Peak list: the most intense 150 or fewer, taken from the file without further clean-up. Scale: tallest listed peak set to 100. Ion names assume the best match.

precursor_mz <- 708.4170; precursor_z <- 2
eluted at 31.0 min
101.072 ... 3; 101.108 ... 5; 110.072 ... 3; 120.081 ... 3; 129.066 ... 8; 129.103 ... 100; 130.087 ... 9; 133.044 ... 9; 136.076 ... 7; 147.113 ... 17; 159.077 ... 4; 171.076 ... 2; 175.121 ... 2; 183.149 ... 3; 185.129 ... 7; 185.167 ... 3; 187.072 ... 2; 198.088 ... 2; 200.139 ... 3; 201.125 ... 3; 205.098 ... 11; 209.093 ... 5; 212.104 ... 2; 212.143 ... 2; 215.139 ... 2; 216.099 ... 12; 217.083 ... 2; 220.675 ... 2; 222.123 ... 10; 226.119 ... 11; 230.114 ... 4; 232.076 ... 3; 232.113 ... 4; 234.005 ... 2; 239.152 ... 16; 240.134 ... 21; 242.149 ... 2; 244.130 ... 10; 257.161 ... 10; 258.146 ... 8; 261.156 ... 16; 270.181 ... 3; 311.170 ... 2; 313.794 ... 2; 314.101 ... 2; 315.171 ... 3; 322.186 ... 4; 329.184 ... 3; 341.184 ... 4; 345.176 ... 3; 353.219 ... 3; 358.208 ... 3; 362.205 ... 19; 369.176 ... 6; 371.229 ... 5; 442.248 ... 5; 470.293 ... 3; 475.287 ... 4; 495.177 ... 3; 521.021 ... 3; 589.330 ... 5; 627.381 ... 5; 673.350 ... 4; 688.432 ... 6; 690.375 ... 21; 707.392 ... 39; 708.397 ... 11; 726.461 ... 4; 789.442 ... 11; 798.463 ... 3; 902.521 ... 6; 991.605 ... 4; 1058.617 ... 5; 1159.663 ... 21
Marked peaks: 147.11 y1 +K, 261.16 y2 +N, 362.21 y3 +T, 475.29 y4 +I, 589.33 y5 +N, 690.38 y6 +T, 789.44 y7 +V, 902.52 y8 +L, 1058.62 y10 +GV, 1159.66 y11 +T, 257.16 b2 +KQ, 358.21 b3 +T, 627.38 b6 +GVL, 726.46 b7 +V, 129.10 y1-H2O, 130.09 y1-NH3, 244.13 y2-NH3, 345.18 y3-NH3, 673.35 y6-NH3, 239.15 b2-H2O, 240.13 b2-NH3, 341.18 b3-NH3, 101.11 a1, 159.08 int TG, 198.09 int TN-H2O, 201.13 int VT, 212.10 int QT-H2O, 215.14 int IT, 216.10 int TN, 230.11 int QT, 258.15 int TGV, 270.18 int GVL, 311.17 int TNI-H2O, 329.18 int TNI, 371.23 int TGVL, 101.07 Imm-Q
Best candidate: KQTGVLVTNITNK (near certain, 99%)
Molecular formula: C61H110N18O20
Monoisotopic mass: 1414.8144 Da
Precursor mass error: +3.6 ppm
Bond coverage: 10 of 12
Neutral mass: 1414.819 Da
Order not shown by the fragments: K1-Q2, G4-V5

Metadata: Experimental condition: organism: Treponema sp. T19; material: cell pellet. Protease for the digest: trypsin. Tandem mass spectra were obtained on Q Exactive.